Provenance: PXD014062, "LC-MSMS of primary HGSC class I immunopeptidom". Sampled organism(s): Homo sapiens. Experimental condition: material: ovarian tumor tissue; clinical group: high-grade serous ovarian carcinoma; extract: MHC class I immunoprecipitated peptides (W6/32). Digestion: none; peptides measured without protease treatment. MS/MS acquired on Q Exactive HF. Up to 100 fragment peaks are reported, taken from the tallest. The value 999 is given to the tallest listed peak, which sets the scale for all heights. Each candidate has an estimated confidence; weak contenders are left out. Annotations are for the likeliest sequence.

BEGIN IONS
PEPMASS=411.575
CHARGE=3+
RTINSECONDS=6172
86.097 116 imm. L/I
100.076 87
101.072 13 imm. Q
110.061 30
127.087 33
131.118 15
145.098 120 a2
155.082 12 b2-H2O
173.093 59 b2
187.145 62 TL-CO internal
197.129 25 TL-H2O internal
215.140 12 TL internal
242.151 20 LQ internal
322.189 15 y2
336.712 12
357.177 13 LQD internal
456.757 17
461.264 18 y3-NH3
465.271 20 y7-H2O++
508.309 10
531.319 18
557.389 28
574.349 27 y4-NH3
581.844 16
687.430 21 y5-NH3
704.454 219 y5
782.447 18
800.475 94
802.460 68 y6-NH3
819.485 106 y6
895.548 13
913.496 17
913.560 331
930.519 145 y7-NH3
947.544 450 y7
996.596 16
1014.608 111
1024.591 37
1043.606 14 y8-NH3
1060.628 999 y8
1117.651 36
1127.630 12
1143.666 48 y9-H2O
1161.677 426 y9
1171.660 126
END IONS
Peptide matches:
* ATLQDIIRRF (almost certain)
Modifications: none
Molecular formula: C55H93N17O15
Intensity explained: 74%
Backbone bonds with an ion: 6 of 9
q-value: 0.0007
Neutral mass: 1231.703 Da
Residues the ladder does not order: I6-R8, R9-F10